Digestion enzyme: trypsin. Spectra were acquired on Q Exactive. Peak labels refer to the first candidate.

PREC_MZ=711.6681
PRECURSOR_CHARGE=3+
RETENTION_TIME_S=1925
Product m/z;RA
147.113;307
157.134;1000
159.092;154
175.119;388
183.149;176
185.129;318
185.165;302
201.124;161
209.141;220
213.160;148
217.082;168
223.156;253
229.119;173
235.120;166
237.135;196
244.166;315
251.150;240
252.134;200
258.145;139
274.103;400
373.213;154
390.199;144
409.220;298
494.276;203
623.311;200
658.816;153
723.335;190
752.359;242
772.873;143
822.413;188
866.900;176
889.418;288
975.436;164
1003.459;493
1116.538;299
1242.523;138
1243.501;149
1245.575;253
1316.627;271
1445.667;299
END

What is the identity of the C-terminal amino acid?
Arginine (R).

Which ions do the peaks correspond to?
157.134: a(2); 1003.459: y(8); 274.103: internal-SEG; 175.119: y(1); 185.129: b(2); 244.166: a(3); 1445.667: y(12); 1116.538: y(9); 889.418: y(7); 1316.627: y(11); 1245.575: y(10); 752.359: y(6); 494.276: y(4); 623.311: y(5); 723.335: y(12)++; 866.900: y(15)++; 229.119: internal-VE; 217.082: internal-SE; 201.124: internal-IS; 658.816: y(11)++; 772.873: y(13)++

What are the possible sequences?
AISEGMVEAEINHEEGYVR
Certainty: very strong, 99%

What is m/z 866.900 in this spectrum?
m/z 866.900 is labelled y(15)++, which refers to the last 15 residues (GMVEAEINHEEGYVR), charge 2+.